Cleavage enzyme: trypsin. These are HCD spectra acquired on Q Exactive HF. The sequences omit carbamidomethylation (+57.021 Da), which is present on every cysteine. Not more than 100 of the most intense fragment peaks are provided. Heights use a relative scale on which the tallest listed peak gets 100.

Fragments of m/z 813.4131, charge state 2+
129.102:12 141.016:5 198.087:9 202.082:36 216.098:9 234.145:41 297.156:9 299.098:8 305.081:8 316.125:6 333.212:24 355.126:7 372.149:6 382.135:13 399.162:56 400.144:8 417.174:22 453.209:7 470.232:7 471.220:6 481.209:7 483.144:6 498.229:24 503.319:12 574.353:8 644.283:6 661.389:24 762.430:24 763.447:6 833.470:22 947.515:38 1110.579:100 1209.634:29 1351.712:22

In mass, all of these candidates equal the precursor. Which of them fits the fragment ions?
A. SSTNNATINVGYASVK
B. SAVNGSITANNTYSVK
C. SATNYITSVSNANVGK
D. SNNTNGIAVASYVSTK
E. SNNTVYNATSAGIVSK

Choice E (SNNTVYNATSAGIVSK). b and y ions that find a matching peak: 1 for A, 2 for B, 0 for C, 4 for D and 13 for E.

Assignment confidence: confident, 99%
Annotated peaks: 129.102 is y1-H2O; 198.087 is int(NT-H2O); 202.082 is b2; 216.098 is int(NT); 234.145 is y2; 299.098 is b3-NH3; 316.125 is b3; 333.212 is y3; 399.162 is b4-H2O; 400.144 is b4-NH3; 417.174 is b4; 498.229 is b5-H2O; 503.319 is y5; 574.353 is y6; 661.389 is y7; 762.430 is y8; 833.470 is y9; 947.515 is y10; 1110.579 is y11; 1209.634 is y12